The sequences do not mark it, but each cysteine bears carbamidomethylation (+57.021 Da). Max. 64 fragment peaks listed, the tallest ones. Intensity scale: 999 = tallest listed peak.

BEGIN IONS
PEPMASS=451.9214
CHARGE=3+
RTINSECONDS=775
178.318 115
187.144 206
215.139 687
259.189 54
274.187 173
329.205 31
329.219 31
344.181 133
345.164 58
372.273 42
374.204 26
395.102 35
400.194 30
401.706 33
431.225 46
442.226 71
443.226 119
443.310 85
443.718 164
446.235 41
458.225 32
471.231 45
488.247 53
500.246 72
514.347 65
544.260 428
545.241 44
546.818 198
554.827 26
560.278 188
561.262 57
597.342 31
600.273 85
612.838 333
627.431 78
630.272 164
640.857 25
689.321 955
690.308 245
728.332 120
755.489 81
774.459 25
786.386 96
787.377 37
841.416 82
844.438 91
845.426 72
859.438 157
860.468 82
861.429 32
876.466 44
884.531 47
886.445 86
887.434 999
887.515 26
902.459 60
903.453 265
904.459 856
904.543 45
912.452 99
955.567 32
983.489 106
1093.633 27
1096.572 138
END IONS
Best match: GSTHAEQLAALKK
Est. probability: 99%
Modifications: none | Molecular formula: C58H100N18O19 | Precursor error: +0.9 ppm | Explained intensity: 21%
Peak labels: 554.827 y10 2+, 259.189 z2, 372.273 z3, 443.310 z4, 514.347 z5, 627.431 z6, 755.489 z7, 884.531 z8, 955.567 z9, 546.818 z10 2+, 597.342 z11 2+, 640.857 z12 2+, 400.194 c4, 471.231 c5, 600.273 c6, 728.332 c7, 841.416 c8, 912.452 c9, 983.489 c10, 1096.572 c11, 612.838 c12 2+, 1093.633 z10+H, 442.226 AEQL internal
Probably co-isolated: TLENGDVR, charge 2, m/z 452.23; its peaks: 215.139 b2, 274.187 y2, 344.181 b3, 446.235 y4, 458.225 b4, 560.278 y5, 630.272 b6, 689.321 y6

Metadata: Sample details: organism: Homo sapiens; method: Orbitrap Fusion Lumos, trypsin digest, EThcD. Digestion: trypsin. Fragmentation: EThcD.